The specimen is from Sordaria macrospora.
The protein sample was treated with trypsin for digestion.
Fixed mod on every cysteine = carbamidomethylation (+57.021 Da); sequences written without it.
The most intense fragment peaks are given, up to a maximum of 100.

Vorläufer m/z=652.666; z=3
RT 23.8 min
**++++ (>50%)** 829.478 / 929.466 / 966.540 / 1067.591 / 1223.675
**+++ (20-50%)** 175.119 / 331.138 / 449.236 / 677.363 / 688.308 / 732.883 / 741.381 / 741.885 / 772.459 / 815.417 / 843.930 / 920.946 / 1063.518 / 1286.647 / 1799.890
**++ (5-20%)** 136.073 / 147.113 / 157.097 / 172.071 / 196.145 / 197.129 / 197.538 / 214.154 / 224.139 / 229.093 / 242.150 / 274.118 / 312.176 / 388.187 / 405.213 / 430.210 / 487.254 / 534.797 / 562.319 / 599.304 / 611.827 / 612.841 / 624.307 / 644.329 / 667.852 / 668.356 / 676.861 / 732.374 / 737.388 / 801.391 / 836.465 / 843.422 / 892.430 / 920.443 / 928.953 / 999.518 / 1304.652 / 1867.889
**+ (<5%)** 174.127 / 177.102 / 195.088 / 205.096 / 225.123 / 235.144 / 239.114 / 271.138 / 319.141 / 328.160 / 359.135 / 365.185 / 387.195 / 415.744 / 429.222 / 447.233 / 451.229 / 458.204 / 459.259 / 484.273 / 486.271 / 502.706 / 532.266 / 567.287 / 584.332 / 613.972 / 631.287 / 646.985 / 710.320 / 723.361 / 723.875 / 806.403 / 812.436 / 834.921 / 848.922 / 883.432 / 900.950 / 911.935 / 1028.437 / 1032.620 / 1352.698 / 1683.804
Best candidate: VGNGFEEGVTHGPLIHHR (0.99)
Modifications: none
Theoretical neutral mass: 1954.9762 Da
Backbone bonds with an ion: 15 of 17
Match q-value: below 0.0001
Protein match: Succinate-semialdehyde dehydrogenase (SMACR_00212, A0A8S9A7Z7)
Taxon: Sordaria macrospora
Observed mass: 1954.976 Da
Order not fixed by the main ion series: G8-V9, P13-L14
Interpreted peaks: [(157.097, "b2+"), (172.071, "internal GN"), (175.119, "y1+"), (177.102, "internal GF-CO"), (195.088, "internal HG"), (205.096, "internal GF"), (225.123, "y3++"), (229.093, "internal GNG"), (239.114, "internal TH"), (271.138, "b3+"), (312.176, "y2+"), (319.141, "internal NGF"), (328.160, "b4+"), (449.236, "y3+"), (458.204, "b5-NH3+"), (562.319, "y4+"), (646.985, "prec-NH3+++"), (667.852, "y12-H2O++"), (668.356, "y12-NH3++"), (676.861, "y12++"), (732.374, "y13-H2O++"), (741.381, "y13++"), (772.459, "y6+"), (806.403, "y14-NH3++"), (829.478, "y7+"), (834.921, "y15-NH3++"), (843.422, "y15++"), (920.443, "y17-NH3++"), (928.953, "y17++"), (966.540, "y8+"), (1067.591, "y9+"), (1223.675, "y11+"), (1352.698, "y12+"), (1799.890, "y16+")]
Probably co-isolated: QLYVLGHEAM(ox)K, 2+, precursor 652.84. Ions: y1+ 147.113, b2+ 242.150, y3+ 365.185, b3+ 405.213, y5+ 631.287, y6+ 688.308, y7+ 801.391, y9+ 1063.518